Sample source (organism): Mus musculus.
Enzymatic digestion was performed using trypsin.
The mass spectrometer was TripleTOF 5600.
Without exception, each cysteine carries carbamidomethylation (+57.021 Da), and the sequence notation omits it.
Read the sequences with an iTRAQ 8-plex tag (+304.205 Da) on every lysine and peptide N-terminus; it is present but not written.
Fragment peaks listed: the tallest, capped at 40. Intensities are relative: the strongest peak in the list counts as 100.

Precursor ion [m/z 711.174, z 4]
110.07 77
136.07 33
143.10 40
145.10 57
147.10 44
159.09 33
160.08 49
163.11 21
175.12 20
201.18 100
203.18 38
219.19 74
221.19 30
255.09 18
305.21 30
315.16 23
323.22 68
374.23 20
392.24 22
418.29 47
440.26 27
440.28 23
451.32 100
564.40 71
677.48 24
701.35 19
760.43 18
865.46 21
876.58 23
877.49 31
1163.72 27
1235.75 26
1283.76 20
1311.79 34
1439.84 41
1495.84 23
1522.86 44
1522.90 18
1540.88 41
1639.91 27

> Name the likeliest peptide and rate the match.
KTGLSSEQTVNVLAQILK [very high, 99%]

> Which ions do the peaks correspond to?
y1 (451.32), y2 (564.40), y3 (677.48), y5 (876.58), b11^2 (877.49), b7 (1311.79), b8 (1439.84), b9-H2O (1522.86), b9 (1540.88), b10 (1639.91)